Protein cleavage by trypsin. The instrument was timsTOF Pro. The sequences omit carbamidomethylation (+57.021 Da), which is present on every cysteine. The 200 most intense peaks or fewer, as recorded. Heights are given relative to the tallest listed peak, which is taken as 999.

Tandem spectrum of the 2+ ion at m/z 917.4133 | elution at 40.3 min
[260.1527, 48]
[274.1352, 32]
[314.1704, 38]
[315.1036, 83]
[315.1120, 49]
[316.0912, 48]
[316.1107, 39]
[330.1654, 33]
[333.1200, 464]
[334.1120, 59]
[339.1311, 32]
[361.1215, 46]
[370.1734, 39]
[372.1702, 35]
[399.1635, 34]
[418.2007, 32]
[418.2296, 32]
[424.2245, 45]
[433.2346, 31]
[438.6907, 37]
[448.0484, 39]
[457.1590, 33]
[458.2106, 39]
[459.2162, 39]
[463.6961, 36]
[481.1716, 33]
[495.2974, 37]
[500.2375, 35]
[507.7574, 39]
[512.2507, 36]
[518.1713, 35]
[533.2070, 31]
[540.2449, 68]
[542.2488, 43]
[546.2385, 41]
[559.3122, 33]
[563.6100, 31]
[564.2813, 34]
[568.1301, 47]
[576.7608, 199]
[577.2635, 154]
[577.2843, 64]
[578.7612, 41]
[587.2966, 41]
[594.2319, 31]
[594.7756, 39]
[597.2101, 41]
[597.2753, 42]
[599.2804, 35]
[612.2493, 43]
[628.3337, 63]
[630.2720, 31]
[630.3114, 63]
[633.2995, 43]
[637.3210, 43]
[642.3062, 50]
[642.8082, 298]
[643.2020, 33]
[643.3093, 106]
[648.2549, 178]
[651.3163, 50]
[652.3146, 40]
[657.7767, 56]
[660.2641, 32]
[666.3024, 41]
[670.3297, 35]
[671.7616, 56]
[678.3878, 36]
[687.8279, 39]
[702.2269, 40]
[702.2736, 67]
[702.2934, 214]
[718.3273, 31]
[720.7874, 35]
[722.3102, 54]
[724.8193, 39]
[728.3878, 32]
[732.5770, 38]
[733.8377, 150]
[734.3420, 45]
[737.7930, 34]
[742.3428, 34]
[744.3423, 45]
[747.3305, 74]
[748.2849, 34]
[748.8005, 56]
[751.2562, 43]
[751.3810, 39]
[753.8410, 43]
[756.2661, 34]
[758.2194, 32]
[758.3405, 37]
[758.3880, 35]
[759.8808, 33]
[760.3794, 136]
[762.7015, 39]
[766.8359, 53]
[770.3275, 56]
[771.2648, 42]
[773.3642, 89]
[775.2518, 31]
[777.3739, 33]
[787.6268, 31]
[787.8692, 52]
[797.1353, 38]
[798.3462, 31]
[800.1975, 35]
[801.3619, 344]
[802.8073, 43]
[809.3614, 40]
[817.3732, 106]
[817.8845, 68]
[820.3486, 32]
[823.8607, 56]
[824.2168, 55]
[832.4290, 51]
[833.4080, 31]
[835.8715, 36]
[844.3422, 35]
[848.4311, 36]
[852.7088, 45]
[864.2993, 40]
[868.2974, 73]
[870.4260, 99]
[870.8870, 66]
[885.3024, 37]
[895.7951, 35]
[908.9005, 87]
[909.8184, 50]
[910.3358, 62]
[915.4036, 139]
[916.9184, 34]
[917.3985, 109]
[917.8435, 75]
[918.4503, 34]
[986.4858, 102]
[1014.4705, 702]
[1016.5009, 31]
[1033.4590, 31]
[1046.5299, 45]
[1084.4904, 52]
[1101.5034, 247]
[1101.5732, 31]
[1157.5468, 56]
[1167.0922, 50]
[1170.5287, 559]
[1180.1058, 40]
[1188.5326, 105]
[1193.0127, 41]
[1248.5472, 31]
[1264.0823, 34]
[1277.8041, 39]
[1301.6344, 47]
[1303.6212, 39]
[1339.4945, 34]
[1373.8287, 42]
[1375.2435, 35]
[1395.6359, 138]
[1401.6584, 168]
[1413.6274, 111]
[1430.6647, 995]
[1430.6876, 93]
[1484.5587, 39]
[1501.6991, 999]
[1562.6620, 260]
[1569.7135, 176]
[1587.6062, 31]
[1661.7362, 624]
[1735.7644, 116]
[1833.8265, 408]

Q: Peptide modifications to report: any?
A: No, nothing to report.

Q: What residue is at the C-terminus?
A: G (glycine).

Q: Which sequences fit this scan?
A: RCAGEQVNVSSIEACPG
Assignment confidence: near certain, 99%

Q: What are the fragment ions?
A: y3 (333.1200), y5 (533.2070), y8 (820.3486), y10 (1033.4590), b6 (702.2934), b7 (801.3619), b8 (915.4036), b8++ (458.2106), b9 (1014.4705), b10 (1101.5034), b11 (1188.5326), b11++ (594.7756), b12 (1301.6344), b12++ (651.3163), b13 (1430.6647), b14 (1501.6991), b15 (1661.7362), y3-H2O (315.1120), b10-NH3 (1084.4904), b10-H2O++ (542.2488), b11-H2O (1170.5287), b12-H2O++ (642.3062), b12-NH3++ (642.8082), b13-NH3 (1413.6274), b14-H2O++ (742.3428), b16-H2O++ (870.8870), a7 (773.3642), p-NH3++ (908.9005), int IEA (314.1704), int SIE (330.1654), b12-NH3++ isotope (643.3093)

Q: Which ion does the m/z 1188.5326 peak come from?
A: The ion observed at m/z 1188.5326 is b11. It represents the first 11 residues (RCAGEQVNVSS), charge 1+.

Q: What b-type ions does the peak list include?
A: b6, b7, b8, b9, b10, b11, b12, b13, b14 and b15.

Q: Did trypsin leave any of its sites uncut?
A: Yes: after R1 (1 in all).